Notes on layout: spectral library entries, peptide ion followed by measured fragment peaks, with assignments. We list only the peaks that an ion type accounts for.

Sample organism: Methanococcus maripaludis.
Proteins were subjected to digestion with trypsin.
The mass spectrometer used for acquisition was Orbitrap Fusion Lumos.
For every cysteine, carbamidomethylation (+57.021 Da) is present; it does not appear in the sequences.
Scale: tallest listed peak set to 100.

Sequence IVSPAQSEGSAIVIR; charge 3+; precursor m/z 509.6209
101.070 6 immonium Q
102.054 7 immonium E
141.102 5 int PA-CO
157.096 10 int SP-CO
157.133 6 int AI-CO
159.112 5 int VS-CO
169.096 9 int PA
175.118 26 y1
185.091 10 int SP
185.128 7 int AI
185.164 66 a2
187.107 9 int VS
189.086 6 int SE-CO
199.070 8 int SE-H2O
200.102 3 int AQ
213.159 37 b2
217.081 9 int SE
238.118 6 int SPA-H2O
250.681 4 y4++
256.128 16 int SPA
271.175 7 y2-NH3
274.103 3 int SEG
282.181 5 b3-H2O
288.202 19 y2
297.155 27 int PAQ
300.191 12 b3
329.181 4 int GSAI
349.219 3 y7-H2O++
370.244 5 y3-NH3
384.187 22 int SPAQ
387.270 60 y3
397.243 6 b4
468.279 10 b5
500.354 52 y4
521.287 4 y10-H2O++
571.391 34 y5
596.336 9 b6
605.326 5 y12-H2O++
614.335 5 y12++
648.847 8 y13-H2O++
657.852 9 y13++
658.422 21 y6
665.361 6 b7-H2O
683.371 4 b7
697.432 7 y7-H2O
715.443 100 y7
826.474 7 y8-H2O
844.484 24 y8
913.507 13 y9-H2O
931.516 51 y9
938.451 3 b10-H2O
1027.508 4 b11
1041.563 5 y10-H2O
1042.547 7 y10-NH3
1059.573 10 y10
1112.601 4 y11-H2O
1113.600 4 y11-H2O isotope
1130.613 8 y11
ID confidence: 99%

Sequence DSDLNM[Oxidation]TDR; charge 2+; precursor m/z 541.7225
86.096 20 immonium L/I
88.039 27 a1
175.071 64 a2
175.118 46 y1
185.055 52 b2-H2O
201.122 35 int DL-CO
203.065 26 b2
229.119 8 int DL
290.145 12 y2
300.082 77 b3-H2O
318.092 59 b3
373.179 9 y3-H2O
391.193 26 y3
474.229 20 y4-CH4SO
538.228 42 y4
588.272 74 y5-CH4SO
635.246 17 y5-NH3
652.271 100 y5
701.356 46 y6-CH4SO
765.356 30 y6
816.384 25 y7-CH4SO
880.378 32 y7
ID confidence: 99%